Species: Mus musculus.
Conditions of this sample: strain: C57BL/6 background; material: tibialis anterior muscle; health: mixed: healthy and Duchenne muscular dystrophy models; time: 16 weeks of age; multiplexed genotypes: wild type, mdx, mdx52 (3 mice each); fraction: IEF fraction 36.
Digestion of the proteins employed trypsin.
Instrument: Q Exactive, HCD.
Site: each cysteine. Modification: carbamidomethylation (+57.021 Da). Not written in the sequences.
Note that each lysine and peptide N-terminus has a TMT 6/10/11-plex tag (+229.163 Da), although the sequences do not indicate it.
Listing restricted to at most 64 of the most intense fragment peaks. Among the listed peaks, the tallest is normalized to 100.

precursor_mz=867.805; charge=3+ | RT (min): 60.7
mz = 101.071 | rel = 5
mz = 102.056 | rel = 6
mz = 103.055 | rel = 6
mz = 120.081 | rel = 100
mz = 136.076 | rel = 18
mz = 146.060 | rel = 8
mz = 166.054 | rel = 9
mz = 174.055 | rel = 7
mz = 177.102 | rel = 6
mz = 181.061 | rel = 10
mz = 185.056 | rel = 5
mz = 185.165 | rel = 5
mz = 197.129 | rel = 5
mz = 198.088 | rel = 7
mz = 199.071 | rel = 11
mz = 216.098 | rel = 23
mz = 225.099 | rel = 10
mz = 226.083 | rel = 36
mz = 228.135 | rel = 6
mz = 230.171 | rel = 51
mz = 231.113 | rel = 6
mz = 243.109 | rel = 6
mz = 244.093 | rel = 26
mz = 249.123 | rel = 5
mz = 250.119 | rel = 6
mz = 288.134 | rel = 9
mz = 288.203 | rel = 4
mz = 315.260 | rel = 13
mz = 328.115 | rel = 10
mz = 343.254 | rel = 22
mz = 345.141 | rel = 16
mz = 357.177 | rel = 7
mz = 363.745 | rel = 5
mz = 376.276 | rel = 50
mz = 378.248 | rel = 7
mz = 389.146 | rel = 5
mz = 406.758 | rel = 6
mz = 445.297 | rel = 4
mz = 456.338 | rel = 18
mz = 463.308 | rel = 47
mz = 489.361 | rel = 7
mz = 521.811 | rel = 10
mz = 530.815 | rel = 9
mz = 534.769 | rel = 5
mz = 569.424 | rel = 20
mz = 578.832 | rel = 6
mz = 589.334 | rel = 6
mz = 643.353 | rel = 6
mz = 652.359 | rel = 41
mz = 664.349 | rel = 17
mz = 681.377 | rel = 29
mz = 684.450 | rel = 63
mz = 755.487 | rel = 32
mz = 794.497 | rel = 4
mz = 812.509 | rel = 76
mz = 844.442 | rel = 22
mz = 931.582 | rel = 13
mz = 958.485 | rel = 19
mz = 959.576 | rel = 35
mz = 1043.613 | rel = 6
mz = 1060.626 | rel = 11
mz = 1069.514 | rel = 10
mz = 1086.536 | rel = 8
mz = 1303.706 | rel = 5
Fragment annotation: 376.28: y1, 463.31: y2, 681.38: y3, 844.44: y4, 958.49: y5, 1086.54: y6, 343.25: b1, 456.34: b2, 569.42: b3, 684.45: b4, 755.49: b5, 812.51: b6, 959.58: b7, 1060.63: b8, 1303.71: b10, 445.30: y2-H2O, 664.35: y3-NH3, 1069.51: y6-NH3, 534.77: y6-H2O^2, 794.50: b6-H2O, 315.26: a1, 931.58: a7, 198.09: int(TN-H2O), 216.10: int(TN), 226.08: int(NE-H2O), 228.14: int(VQ), 231.11: int(FT-H2O), 243.11: int(QN), 244.09: int(NE), 249.12: int(FT), 345.14: int(TNE), 357.18: int(NEL), 101.07: imm. Q, 102.06: imm. E, 120.08: imm. F, 136.08: imm. Y, 230.17: tag ion
Suggested sequence: ILLDAGFTNELVQNYW[+31.9898]SK
Confidence: 90%
Next best: -
Bond coverage: 15 of 17 | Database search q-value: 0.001 | Protein's organism: Mus musculus | Order not fixed by the main ion series: N9-E10, L11-V12